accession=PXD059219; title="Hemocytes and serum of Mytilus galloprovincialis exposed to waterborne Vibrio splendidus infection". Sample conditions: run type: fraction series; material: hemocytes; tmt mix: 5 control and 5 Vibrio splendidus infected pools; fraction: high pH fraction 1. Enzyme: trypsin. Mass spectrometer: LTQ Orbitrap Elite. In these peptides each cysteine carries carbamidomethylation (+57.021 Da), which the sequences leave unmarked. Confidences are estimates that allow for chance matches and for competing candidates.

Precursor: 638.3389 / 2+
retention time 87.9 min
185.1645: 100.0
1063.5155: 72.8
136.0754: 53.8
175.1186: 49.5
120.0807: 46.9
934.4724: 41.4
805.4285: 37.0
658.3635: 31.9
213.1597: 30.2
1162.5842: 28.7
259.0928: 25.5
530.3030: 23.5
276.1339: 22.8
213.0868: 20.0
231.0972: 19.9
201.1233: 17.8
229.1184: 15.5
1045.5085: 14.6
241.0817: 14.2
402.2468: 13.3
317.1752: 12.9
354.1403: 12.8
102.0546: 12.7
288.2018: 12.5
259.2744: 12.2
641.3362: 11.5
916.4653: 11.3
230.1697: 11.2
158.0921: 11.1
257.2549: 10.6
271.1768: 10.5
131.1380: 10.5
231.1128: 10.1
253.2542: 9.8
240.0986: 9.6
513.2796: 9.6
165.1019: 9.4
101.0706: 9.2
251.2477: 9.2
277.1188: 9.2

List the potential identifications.
IVEEFQQNLR (confidence 99%)

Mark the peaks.
185.1645 is a2+, 1063.5155 is y8+, 175.1186 is y1+, 120.0807 is imm(F), 934.4724 is y7+, 805.4285 is y6+, 658.3635 is y5+, 213.1597 is b2+, 1162.5842 is y9+, 259.0928 is int. EE, 530.3030 is y4+, 276.1339 is int. FQ, 231.0972 is int. EE-CO, 201.1233 is int. VE-CO, 229.1184 is int. VE, 1045.5085 is y8-H2O+, 241.0817 is int. EE-H2O, 402.2468 is y3+, 102.0546 is imm(E), 288.2018 is y2+, 641.3362 is y5-NH3+, 916.4653 is y7-H2O+, 158.0921 is y1-NH3+, 271.1768 is y2-NH3+, 513.2796 is y4-NH3+, 101.0706 is imm(Q), 277.1188 is int. EF

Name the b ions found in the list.
b2.

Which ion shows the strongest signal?
The peak at m/z 185.1645 belongs to a2+, i.e. the first 2 residues (IV), charge 1+, minus CO.